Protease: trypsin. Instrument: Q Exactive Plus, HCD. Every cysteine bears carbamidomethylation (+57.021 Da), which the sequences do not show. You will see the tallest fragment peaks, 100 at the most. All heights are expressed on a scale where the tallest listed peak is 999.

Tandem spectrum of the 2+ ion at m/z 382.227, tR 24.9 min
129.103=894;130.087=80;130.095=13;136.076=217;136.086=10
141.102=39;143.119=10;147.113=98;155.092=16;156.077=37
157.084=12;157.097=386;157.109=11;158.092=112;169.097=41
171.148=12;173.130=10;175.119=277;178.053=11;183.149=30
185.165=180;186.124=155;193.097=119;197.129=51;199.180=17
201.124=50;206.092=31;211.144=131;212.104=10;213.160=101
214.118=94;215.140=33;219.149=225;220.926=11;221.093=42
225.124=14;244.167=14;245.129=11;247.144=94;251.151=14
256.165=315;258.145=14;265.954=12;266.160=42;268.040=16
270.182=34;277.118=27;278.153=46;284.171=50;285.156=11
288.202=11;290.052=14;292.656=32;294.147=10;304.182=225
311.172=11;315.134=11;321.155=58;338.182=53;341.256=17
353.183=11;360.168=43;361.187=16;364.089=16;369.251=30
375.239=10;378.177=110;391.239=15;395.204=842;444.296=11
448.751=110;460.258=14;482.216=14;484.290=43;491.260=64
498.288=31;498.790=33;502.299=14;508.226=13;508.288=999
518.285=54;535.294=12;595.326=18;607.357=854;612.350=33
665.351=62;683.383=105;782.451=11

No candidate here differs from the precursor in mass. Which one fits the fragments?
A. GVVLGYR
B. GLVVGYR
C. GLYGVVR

Answer: A
Matched b and y ions by option: 9 for A, 5 for B and 1 for C.

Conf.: 0.99
Fragment assignments:
508.288	y4
129.103	a2
607.357	y5
395.204	y3
157.097	b2
256.165	b3
175.119	y1
304.182	y5++
136.076	imm Y
185.165	int VL-CO
193.097	int GY-CO
158.092	y1-NH3
378.177	y3-NH3
213.160	int VL
491.260	y4-NH3
321.155	y2-NH3
338.182	y2
221.093	int GY
270.182	int VLG
369.251	b4
341.256	a4
157.109	y1-H2O